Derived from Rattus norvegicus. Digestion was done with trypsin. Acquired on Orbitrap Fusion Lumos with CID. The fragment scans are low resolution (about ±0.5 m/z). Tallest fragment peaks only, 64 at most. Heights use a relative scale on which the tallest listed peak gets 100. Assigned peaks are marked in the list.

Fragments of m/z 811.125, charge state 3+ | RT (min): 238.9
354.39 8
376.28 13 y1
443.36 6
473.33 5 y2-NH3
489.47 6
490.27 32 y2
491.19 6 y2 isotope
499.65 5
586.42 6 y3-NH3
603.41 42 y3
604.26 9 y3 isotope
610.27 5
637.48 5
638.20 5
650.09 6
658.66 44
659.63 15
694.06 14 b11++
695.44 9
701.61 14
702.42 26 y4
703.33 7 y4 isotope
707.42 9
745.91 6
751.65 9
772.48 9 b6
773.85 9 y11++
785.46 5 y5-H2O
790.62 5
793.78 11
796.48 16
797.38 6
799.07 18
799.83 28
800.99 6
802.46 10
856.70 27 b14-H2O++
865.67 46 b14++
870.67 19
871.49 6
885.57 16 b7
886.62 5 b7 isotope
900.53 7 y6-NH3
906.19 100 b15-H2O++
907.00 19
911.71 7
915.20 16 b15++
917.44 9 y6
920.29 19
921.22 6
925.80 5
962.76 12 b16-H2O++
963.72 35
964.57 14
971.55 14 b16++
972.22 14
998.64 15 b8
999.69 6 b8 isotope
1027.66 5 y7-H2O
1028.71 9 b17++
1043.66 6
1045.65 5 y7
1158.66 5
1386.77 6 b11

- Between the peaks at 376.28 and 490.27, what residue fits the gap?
  The gap equals 113.99 and corresponds to asparagine (N), which has a residue mass of 114.04.

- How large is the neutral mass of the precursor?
  M = (m/z − 1.00728) × 3 = 2430.353 Da.

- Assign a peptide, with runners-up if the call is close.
    (tmt)-VDASVALLC(cam)DIQNTVINK(tmt) | very strong

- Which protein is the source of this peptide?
  Short/branched chain specific acyl-CoA dehydrogenase, mitochondrial (Acadsb, P70584), residues 131 to 148.

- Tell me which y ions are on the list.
  y1, y2, y3, y4, y6, y7 and y11.

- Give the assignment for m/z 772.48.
  m/z 772.48 = b6; the first 6 residues (VDASVA), charge 1+.